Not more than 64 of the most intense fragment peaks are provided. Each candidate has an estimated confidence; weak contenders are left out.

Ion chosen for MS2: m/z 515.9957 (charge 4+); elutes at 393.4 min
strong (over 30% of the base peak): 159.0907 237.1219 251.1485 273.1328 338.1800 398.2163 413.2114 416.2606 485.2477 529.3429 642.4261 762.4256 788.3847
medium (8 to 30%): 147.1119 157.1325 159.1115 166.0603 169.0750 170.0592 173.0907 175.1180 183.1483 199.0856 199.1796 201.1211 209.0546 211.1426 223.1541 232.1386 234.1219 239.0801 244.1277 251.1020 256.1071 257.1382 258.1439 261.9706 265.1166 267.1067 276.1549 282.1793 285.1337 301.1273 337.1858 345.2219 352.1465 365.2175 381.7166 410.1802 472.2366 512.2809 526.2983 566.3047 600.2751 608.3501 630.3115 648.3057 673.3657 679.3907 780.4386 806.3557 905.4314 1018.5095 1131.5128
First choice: NWADSDIKDDIDFIHEK
Confidence: high
Chemical formula: C91H133N23O32
Mass error: +2.4 ppm
Intensity explained: 28%
Backbone bonds with an ion: 9 of 16
Source protein: V-type proton ATPase subunit H (TRIADDRAFT_36227, B3S152)
Precursor neutral mass: 2059.954 Da
Stretches of unproven order: N1-W2, A3-I7, D9-I11
Identified fragments:
y1 147.1119
y2 276.1549
y3 413.2114
y4 526.2983
y5 673.3657
y5++ 337.1858
y6 788.3847
y9 1131.5128
y10++ 630.3115
b2 301.1273
y2-H2O 258.1439
a2 273.1328
int. FIH 398.2163
int. DIKD 472.2366
imm(W) 159.0907

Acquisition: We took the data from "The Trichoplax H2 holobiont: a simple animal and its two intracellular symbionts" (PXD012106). The sample was sourced from Trichoplax sp. H2. Recorded for this sample: material: whole animals. Proteolytic enzyme: trypsin. Mass spectrometer: Q Exactive. Fragmentation method: HCD.